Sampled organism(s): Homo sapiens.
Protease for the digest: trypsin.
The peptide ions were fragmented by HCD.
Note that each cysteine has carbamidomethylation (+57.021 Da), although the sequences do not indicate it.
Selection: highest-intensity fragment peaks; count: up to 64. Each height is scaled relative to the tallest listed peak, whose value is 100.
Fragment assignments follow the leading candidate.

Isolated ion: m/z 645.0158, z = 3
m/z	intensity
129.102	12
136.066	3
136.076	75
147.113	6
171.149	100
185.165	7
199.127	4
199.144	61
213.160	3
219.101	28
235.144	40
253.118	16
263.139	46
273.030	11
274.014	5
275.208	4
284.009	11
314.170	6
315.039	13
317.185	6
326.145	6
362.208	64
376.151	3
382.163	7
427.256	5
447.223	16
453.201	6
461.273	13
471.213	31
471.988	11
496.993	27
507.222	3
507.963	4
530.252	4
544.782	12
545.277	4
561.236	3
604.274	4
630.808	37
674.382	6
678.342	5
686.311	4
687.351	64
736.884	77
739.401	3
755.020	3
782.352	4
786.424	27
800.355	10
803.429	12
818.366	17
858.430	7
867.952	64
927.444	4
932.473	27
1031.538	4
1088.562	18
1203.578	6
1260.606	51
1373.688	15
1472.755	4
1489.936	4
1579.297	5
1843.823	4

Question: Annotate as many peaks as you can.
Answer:
y1	147.113
y2	275.208
y6	674.382
y7	803.429
y8	932.473
y9	1031.538
y10	1088.562
y10++	544.782
y11	1203.578
y12	1260.606
y12++	630.808
y13	1373.688
y13++	687.351
y14	1472.755
y14++	736.884
y15++	786.424
y16++	867.952
b2	199.144
b3	362.208
b4	461.273
y1-H2O	129.102
y13-H2O++	678.342
a2	171.149
VI-CO internal	185.165
VI internal	213.160
VY-CO internal	235.144
VY internal	263.139
immonium Y	136.076

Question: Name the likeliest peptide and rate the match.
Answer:
1. VVYVVIGDGVEEEQAAKK (0.99)

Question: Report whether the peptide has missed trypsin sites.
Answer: Missed cleavages: 1; C-terminal to K17.